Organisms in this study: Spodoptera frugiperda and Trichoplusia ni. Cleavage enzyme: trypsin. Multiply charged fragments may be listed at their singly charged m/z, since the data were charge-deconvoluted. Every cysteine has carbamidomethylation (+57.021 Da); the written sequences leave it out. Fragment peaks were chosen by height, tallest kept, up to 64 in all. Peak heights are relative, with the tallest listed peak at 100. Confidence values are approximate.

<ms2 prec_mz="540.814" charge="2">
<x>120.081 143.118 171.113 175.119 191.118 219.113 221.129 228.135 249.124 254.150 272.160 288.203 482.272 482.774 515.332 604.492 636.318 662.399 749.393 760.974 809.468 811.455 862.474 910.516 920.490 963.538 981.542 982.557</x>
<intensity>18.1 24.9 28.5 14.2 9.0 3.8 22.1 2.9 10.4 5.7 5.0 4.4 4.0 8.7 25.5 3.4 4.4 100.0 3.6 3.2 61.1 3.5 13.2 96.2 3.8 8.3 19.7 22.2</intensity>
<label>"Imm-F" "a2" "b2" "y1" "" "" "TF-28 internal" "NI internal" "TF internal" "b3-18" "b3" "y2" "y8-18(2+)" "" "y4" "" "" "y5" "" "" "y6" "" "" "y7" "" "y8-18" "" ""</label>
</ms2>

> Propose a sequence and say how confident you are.
VATFFNIIR
Match probability: 99%

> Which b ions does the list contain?
b2 and b3.

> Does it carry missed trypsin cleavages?
No.

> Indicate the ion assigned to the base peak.
Peak at m/z 662.399, assigned y5: the last 5 residues (FNIIR), charge 1+.